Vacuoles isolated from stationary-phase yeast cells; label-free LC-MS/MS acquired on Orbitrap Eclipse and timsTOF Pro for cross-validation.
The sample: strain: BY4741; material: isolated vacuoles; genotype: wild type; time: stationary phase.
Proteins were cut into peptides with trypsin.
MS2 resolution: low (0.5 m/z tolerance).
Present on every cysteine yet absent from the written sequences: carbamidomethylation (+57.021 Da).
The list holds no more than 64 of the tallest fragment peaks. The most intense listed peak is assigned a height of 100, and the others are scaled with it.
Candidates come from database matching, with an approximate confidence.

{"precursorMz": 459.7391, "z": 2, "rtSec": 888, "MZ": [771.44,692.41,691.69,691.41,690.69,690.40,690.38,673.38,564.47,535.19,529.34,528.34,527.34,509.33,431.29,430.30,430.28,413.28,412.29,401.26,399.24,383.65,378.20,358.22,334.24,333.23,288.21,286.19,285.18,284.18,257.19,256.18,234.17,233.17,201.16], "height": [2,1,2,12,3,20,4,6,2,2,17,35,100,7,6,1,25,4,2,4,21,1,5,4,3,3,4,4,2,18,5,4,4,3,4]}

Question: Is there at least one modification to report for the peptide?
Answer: The answer is no.

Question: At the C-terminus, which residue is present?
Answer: Lysine, i.e. K.

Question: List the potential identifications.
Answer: EVYPPWK
Certainty: 99%

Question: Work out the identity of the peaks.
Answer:
y4: 527.34
y4+i: 528.34
y3: 430.28
y5: 690.40
y4-H2O: 509.33
y5-NH3: 673.38
a2: 201.16
y3-NH3: 413.28
y2: 333.23
y6-H2O: 771.44
y3-H2O: 412.29

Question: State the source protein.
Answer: Vacuolar transporter chaperone complex subunit 2 (VTC2, P43585), residues 10 to 16.

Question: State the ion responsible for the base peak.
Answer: The signal at m/z 527.34 is annotated y4: the last 4 residues (PPWK), charge 1+.